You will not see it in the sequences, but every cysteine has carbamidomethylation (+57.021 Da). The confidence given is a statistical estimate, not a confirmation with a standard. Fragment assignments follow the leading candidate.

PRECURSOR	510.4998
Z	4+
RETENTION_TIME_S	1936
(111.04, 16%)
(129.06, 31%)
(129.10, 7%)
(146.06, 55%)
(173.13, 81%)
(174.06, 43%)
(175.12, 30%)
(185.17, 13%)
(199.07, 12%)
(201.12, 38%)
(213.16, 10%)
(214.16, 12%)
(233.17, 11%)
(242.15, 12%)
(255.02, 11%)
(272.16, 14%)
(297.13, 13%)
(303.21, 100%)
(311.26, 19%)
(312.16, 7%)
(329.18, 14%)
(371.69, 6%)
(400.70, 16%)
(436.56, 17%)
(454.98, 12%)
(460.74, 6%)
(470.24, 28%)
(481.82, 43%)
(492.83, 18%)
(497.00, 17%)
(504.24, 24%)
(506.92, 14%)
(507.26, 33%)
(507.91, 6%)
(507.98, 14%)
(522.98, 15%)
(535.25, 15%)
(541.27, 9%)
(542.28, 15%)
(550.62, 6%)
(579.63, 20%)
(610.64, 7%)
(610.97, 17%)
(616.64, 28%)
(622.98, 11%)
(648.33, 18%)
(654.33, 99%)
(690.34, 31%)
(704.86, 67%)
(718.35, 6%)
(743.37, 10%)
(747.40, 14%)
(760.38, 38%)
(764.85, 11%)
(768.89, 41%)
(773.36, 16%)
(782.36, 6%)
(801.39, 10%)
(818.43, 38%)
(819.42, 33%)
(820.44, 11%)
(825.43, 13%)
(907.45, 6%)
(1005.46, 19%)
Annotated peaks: y(1) +R = 175.12 | y(2) +K = 303.21 | y(10)++ = 654.33 | y(10)+++ = 436.56 | y(11)++ +T = 704.86 | y(11)+++ = 470.24 | y(12)++ +Q = 768.89 | y(13)++ +L = 825.43 | y(13)+++ = 550.62 | y(14)+++ +S = 579.63 | b(1) +(ac)-M = 174.06 | y(12)-NH3++ = 760.38 | a(1) = 146.06 | internal SLQ = 329.18
Likeliest peptide: (ac)-MESLQTPQHRENQDKR (99%)
Theoretical neutral mass: 2037.9650 Da
Error: +2.5 ppm
Matched intensity: 40%
Source protein: Putative uncharacterized protein RPP38-DT (RPP38-DT, Q8N326)
Residues: 1-16
Precursor neutral mass: 2037.970 Da

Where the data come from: The sample was taken from Homo sapiens. Enzyme: trypsin. Fragmentation was done with HCD.